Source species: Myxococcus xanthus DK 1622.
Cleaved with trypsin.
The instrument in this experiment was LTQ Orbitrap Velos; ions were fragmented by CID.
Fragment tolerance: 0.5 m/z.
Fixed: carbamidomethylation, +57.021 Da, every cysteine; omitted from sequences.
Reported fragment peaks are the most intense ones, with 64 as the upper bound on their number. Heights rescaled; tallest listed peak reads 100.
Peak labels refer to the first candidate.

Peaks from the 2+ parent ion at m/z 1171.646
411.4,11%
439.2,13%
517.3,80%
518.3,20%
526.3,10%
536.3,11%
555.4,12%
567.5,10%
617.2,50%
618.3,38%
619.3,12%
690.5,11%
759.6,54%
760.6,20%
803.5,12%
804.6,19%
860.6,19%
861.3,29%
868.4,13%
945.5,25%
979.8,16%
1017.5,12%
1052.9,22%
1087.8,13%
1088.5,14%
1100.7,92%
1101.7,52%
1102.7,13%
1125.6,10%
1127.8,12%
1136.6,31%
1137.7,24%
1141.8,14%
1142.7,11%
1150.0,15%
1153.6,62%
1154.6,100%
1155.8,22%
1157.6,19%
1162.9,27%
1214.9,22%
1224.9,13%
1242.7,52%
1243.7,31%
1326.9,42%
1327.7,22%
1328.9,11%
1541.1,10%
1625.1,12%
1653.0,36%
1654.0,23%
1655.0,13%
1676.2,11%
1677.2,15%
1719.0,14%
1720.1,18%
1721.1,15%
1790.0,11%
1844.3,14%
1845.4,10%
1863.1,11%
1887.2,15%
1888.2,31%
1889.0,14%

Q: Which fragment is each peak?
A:
a5	411.4
b5	439.2
b6	536.3
y6	690.5
y7	803.5
b10	860.6
y21^2	1087.8
y10	1100.7
y10 isotope	1101.7
y22^2	1136.6
prec-H2O^2	1162.9
b13	1242.7
b13 isotope	1243.7
y12	1326.9
b17	1653.0
b17 isotope	1654.0
y16-NH3	1719.0
y16-NH3 isotope	1720.1
y17-NH3	1790.0
b19	1863.1

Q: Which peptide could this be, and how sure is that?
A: APAAQPAPGVRPEPTVLPLSSMR (very likely)